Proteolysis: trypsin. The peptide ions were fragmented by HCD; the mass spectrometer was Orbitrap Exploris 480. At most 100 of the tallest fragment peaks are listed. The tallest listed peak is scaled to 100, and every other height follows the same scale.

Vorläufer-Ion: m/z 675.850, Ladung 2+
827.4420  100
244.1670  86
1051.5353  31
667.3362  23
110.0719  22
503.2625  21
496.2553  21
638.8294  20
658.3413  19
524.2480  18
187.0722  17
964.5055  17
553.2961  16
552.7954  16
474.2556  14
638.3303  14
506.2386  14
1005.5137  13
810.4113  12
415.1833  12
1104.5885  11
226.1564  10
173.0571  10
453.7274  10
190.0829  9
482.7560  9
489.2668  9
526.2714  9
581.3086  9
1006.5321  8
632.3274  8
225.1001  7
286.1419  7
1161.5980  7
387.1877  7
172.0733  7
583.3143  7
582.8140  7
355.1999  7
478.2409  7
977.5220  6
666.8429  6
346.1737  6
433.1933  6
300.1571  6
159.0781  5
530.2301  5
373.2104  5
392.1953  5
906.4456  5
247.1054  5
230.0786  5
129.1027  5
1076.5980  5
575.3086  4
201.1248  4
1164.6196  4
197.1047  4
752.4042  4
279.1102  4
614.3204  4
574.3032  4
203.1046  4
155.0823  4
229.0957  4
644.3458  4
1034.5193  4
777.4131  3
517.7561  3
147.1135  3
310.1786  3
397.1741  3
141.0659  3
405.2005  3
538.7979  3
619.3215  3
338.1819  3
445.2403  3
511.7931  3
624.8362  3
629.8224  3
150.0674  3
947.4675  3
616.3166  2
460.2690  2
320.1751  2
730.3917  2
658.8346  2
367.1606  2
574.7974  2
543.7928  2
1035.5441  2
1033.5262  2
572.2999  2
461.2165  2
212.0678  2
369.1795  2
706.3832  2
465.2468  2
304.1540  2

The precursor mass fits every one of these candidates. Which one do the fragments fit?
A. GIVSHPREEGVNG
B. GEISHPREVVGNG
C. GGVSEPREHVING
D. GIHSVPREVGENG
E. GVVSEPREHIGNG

Answer: B (GEISHPREVVGNG). Per candidate, the matched b and y ions number 7 for A, 26 for B, 4 for C, 4 for D and 8 for E.

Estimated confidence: high, 99%
Fragment assignments: 110.0719 -> immonium H; 159.0781 -> a2; 172.0733 -> y2-H2O; 173.0571 -> y2-NH3; 187.0722 -> b2; 190.0829 -> y2; 197.1047 -> int SH-CO; 201.1248 -> int IS; 225.1001 -> int SH; 229.0957 -> y3-H2O; 230.0786 -> y3-NH3; 247.1054 -> y3; 300.1571 -> b3; 320.1751 -> int ISH-H2O; 338.1819 -> int ISH; 346.1737 -> y4; 369.1795 -> b4-H2O; 387.1877 -> b4; 445.2403 -> y5; 453.7274 -> b8²⁺; 482.7560 -> y9²⁺; 496.2553 -> a5; 503.2625 -> b9²⁺; 506.2386 -> b5-H2O; 517.7561 -> y10-NH3²⁺; 524.2480 -> b5; 526.2714 -> y10²⁺; 543.7928 -> b10-H2O²⁺; 552.7954 -> b10²⁺; 553.2961 -> b10²⁺ 13C; 572.2999 -> b11-H2O²⁺; 574.3032 -> y11-NH3²⁺; 581.3086 -> b11²⁺; 582.8140 -> y11²⁺; 583.3143 -> y11²⁺ 13C; 629.8224 -> b12-NH3²⁺; 638.3303 -> b12²⁺; 638.8294 -> y12-NH3²⁺; 666.8429 -> precursor-H2O²⁺; 667.3362 -> precursor-NH3²⁺; 730.3917 -> y7; 777.4131 -> b7; 810.4113 -> y8-NH3; 827.4420 -> y8; 906.4456 -> b8; 947.4675 -> y9-NH3; 964.5055 -> y9; 977.5220 -> a9; 1005.5137 -> b9; 1033.5262 -> y10-H2O; 1034.5193 -> y10-NH3; 1051.5353 -> y10; 1076.5980 -> a10; 1104.5885 -> b10; 1161.5980 -> b11; 1164.6196 -> y11